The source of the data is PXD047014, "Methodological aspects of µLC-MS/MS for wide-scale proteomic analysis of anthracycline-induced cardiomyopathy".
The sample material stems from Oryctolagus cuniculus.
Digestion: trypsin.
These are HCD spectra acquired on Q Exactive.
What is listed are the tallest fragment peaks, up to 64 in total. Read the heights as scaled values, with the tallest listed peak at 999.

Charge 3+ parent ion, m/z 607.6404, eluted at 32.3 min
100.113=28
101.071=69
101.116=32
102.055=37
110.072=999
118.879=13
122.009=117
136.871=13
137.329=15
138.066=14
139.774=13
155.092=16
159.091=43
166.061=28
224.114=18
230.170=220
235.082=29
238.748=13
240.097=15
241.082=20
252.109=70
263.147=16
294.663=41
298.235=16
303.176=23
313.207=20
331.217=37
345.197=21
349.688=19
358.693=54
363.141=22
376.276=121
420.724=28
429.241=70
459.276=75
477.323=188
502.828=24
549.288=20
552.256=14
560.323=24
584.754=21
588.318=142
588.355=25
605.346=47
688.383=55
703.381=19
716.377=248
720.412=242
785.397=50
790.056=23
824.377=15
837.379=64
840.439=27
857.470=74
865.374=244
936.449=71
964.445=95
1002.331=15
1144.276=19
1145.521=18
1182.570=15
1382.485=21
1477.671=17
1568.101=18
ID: (+229.16)-TQEQC(+45.99)VHNETK(+229.16)
Reliability: 0.99
Modifications: a TMT 6/10/11-plex tag on the N-terminus, methylthio (MMTS) blocking on C5 and a TMT 6/10/11-plex tag on K11
Formula: C69[13C]8H127N19[15N]2O25S2
Error: +1.7 ppm
Bond coverage: 9 of 10
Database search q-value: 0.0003
From protein: Dynamin-like GTPase OPA1, mitochondrial (OPA1, A0A5F9CDY7)
Residues: 819-829
Taxon: Oryctolagus cuniculus
Neutral mass: 1819.899 Da
Labelled peaks:
100.113=28 (?)
101.071=69 (immonium Q)
101.116=32 (?)
102.055=37 (immonium E)
110.072=999 (immonium H)
118.879=13 (?)
122.009=117 (?)
136.871=13 (?)
137.329=15 (?)
138.066=14 (?)
139.774=13 (?)
155.092=16 (?)
159.091=43 (?)
166.061=28 (?)
224.114=18 (internal HN-CO)
230.170=220 (tag ion)
235.082=29 (?)
238.748=13 (?)
240.097=15 (?)
241.082=20 (?)
252.109=70 (internal HN)
263.147=16 (?)
294.663=41 (?)
298.235=16 (?)
303.176=23 (?)
313.207=20 (?)
331.217=37 (b1)
345.197=21 (?)
349.688=19 (?)
358.693=54 (?)
363.141=22 (?)
376.276=121 (y1)
420.724=28 (y5-NH3^2+)
429.241=70 (y5^2+)
459.276=75 (b2)
477.323=188 (y2)
502.828=24 (?)
549.288=20 (?)
552.256=14 (?)
560.323=24 (a3)
584.754=21 (?)
588.318=142 (b3)
588.355=25 (y3-H2O)
605.346=47 (?)
688.383=55 (a4)
703.381=19 (y4-NH3)
716.377=248 (b4)
720.412=242 (y4)
785.397=50 (?)
790.056=23 (?)
824.377=15 (?)
837.379=64 (a5)
840.439=27 (y5-NH3)
857.470=74 (y5)
865.374=244 (b5)
936.449=71 (a6)
964.445=95 (b6)
1002.331=15 (?)
1144.276=19 (?)
1145.521=18 (?)
1182.570=15 (?)
1382.485=21 (?)
1477.671=17 (?)
1568.101=18 (?)